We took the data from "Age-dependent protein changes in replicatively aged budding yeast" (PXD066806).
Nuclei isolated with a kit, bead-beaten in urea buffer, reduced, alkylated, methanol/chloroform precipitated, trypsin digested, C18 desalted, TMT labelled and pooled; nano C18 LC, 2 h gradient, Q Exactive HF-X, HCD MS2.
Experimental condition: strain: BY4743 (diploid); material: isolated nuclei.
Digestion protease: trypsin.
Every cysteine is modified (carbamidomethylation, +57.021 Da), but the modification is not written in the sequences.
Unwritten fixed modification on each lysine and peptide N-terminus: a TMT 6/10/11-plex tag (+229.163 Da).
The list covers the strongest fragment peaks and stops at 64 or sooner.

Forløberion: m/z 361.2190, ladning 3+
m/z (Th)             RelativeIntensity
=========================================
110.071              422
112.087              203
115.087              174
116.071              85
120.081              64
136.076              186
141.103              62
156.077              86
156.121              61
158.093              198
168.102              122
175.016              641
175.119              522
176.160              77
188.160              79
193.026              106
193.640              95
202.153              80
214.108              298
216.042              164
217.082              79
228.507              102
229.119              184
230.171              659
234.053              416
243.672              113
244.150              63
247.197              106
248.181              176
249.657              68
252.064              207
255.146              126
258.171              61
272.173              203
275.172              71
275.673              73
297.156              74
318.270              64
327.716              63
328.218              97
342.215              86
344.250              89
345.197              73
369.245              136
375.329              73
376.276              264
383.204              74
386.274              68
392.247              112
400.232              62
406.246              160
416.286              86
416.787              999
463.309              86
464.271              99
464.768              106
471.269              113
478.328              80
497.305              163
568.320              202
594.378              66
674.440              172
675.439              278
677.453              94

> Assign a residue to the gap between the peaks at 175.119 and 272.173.
For a gap of 97.054, the match is proline (P), with residue mass 97.053.

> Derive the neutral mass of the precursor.
With 1.00728 as the proton mass, (m/z − 1.00728) × 3 = 1080.635 Da.

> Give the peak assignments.
112.087 [immonium R-NH3], 158.093 [y1-NH3], 175.119 [y1], 193.640 [b1++], 230.171 [whole tag], 255.146 [y2-NH3], 272.173 [y2], 383.204 [y3-NH3], 386.274 [b1], 400.232 [y3], 471.269 [y4], 497.305 [b2-NH3], 568.320 [y5]

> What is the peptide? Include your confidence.
RQPAQPR
How sure: 99%